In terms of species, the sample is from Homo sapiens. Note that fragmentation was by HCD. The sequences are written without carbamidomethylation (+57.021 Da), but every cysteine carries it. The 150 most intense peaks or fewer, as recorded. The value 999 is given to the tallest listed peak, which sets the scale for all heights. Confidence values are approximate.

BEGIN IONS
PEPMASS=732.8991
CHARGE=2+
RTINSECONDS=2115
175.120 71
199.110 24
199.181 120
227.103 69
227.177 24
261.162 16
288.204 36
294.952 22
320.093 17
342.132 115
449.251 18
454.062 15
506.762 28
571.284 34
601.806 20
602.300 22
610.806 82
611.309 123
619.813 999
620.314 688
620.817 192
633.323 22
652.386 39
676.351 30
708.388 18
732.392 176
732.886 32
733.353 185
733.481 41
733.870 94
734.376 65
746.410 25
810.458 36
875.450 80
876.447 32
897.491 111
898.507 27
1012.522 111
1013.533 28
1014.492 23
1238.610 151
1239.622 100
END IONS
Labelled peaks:
  175.120 y1
  199.110 int PE-CO
  199.181 a2
  227.103 int PE
  227.177 b2
  288.204 y2
  342.132 int PED
  449.251 y8^2
  506.762 y9^2
  571.284 y10^2
  610.806 y11-H2O^2
  611.309 y11-NH3^2
  619.813 y11^2
  620.314 y11^2 13C
  620.817 y11^2 13C2
  652.386 y5
  676.351 y12^2
  810.458 y7
  897.491 y8
  1012.522 y9
  1013.533 y9 13C
  1238.610 y11
  1239.622 y11 13C
Putative peptide: LLPEDSGTHQVLR
Est. probability: 99%
Could also be: none in contention
Modified residues: none | Chemical formula: C63H105N19O21 | Calculated monoisotopic mass: 1463.7732 Da | Share of listed intensity explained: 78% | Bonds covered: 9 of 12 | Protein: Polypeptide N-acetylgalactosaminyltransferase 5 (GALNT5, Q7Z7M9) | Organism: Homo sapiens | Residues whose order the peaks leave open: G7-T8, H9-V11